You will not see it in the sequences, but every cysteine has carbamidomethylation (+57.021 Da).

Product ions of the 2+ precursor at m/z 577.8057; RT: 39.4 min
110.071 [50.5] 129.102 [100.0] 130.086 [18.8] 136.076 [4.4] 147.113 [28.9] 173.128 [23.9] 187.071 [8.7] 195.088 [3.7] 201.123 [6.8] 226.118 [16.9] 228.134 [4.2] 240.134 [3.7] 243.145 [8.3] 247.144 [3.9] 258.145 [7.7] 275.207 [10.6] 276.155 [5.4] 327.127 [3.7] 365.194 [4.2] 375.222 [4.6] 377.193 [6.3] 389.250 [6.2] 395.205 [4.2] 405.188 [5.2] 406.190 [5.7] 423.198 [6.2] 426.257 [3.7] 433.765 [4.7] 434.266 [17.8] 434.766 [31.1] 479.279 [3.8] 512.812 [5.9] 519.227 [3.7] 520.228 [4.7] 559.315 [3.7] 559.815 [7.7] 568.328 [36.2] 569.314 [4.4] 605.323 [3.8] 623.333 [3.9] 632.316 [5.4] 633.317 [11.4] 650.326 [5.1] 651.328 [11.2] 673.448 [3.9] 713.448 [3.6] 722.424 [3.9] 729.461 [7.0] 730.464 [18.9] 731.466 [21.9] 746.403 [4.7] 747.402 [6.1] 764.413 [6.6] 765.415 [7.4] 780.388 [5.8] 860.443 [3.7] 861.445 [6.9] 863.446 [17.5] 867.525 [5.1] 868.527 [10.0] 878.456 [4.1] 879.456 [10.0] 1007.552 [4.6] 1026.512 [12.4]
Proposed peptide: KYSSTNVVEK
Estimated probability: 0.99
Formula: C50H83N13O18
Precursor mass error: -0.9 ppm
Matched intensity: 32%
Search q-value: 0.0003
Protein match: B-cell receptor-associated protein 29 (Bcap29, Q61334)
Position in protein: 72-81
Order taken from the database: S3-V7
Assignments:
110.071 [50.5][n/a] 129.102 [100.0][y1-H2O+] 130.086 [18.8][y1-NH3+] 136.076 [4.4][imm Y] 147.113 [28.9][y1+] 173.128 [23.9][n/a] 187.071 [8.7][n/a] 195.088 [3.7][n/a] 201.123 [6.8][n/a] 226.118 [16.9][n/a] 228.134 [4.2][n/a] 240.134 [3.7][n/a] 243.145 [8.3][n/a] 247.144 [3.9][n/a] 258.145 [7.7][y2-H2O+] 275.207 [10.6][n/a] 276.155 [5.4][y2+] 327.127 [3.7][n/a] 365.194 [4.2][n/a] 375.222 [4.6][y3+] 377.193 [6.3][n/a] 389.250 [6.2][n/a] 395.205 [4.2][n/a] 405.188 [5.2][n/a] 406.190 [5.7][n/a] 423.198 [6.2][n/a] 426.257 [3.7][n/a] 433.765 [4.7][n/a] 434.266 [17.8][n/a] 434.766 [31.1][n/a] 479.279 [3.8][n/a] 512.812 [5.9][n/a] 519.227 [3.7][n/a] 520.228 [4.7][n/a] 559.315 [3.7][n/a] 559.815 [7.7][n/a] 568.328 [36.2][n/a] 569.314 [4.4][n/a] 605.323 [3.8][n/a] 623.333 [3.9][n/a] 632.316 [5.4][n/a] 633.317 [11.4][n/a] 650.326 [5.1][n/a] 651.328 [11.2][n/a] 673.448 [3.9][n/a] 713.448 [3.6][n/a] 722.424 [3.9][n/a] 729.461 [7.0][n/a] 730.464 [18.9][n/a] 731.466 [21.9][n/a] 746.403 [4.7][n/a] 747.402 [6.1][n/a] 764.413 [6.6][n/a] 765.415 [7.4][n/a] 780.388 [5.8][b7+] 860.443 [3.7][n/a] 861.445 [6.9][b8-H2O+] 863.446 [17.5][y8+] 867.525 [5.1][n/a] 868.527 [10.0][n/a] 878.456 [4.1][n/a] 879.456 [10.0][b8+] 1007.552 [4.6][n/a] 1026.512 [12.4][y9+]
Probably mixed in: EGVHGGLINKK, charge 2, m/z 576.33; its peaks: 187.071 is b2+, 275.207 is y2+, 389.250 is y3+, 423.198 is b4+, 650.326 is b7+, 729.461 is y7+

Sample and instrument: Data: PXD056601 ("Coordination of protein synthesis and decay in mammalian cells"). The sample derives from Mus musculus. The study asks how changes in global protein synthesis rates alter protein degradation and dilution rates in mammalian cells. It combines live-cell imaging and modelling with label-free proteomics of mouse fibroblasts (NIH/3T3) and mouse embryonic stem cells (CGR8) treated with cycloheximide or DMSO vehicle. Digestion protease: trypsin. Acquired on Orbitrap Exploris 480 with HCD.